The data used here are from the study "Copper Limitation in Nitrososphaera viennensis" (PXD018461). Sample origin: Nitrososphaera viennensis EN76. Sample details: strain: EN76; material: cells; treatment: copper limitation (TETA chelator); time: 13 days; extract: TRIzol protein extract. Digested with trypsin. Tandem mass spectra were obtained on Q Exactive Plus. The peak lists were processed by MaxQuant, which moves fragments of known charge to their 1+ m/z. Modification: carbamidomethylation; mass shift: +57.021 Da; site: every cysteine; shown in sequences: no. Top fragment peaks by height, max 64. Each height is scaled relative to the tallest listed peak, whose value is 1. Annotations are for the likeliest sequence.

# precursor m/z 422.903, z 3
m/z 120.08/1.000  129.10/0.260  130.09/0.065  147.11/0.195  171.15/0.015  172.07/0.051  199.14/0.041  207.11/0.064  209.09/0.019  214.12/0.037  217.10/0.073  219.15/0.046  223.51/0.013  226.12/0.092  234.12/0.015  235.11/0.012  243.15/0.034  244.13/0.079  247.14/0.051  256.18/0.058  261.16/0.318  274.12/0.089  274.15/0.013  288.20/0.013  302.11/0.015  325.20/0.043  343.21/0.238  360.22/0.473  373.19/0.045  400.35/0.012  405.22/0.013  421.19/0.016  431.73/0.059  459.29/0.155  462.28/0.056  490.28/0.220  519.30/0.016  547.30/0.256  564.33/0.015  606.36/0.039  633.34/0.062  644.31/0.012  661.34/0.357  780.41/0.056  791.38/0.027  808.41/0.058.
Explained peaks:
m/z 120.08: b2-NH3^2
m/z 129.10: y1-H2O
m/z 130.09: y1-NH3
m/z 147.11: y1
m/z 171.15: int VV-CO
m/z 172.07: int GN
m/z 199.14: int VV
m/z 207.11: int SF-CO
m/z 214.12: int VN
m/z 217.10: int SF-H2O
m/z 219.15: int FV-CO
m/z 235.11: int SF
m/z 243.15: y2-H2O
m/z 244.13: y2-NH3
m/z 247.14: int FV
m/z 256.18: b2
m/z 261.16: y2
m/z 274.15: b5^2
m/z 325.20: b3-H2O
m/z 343.21: b3
m/z 360.22: y3
m/z 459.29: y4
m/z 462.28: a4
m/z 490.28: b4
m/z 519.30: a5
m/z 547.30: b5
m/z 606.36: y5
m/z 633.34: a6
m/z 644.31: b6-NH3
m/z 661.34: b6
m/z 791.38: b7-NH3
m/z 808.41: b7
Candidate: RVSFGNFVVNK (almost certain)
Chemical formula: C58H91N17O15
Calculated mass: 1265.6881 Da
Intensity explained: 90%
Bond coverage: 9 of 10
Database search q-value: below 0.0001
Protein: Proteasome subunit beta (psmB1, A0A060HGL0)
Position in protein: 27-37
Protein's organism: Nitrososphaera viennensis
Measured neutral mass: 1265.687 Da
Residues whose order the peaks leave open: R1-V2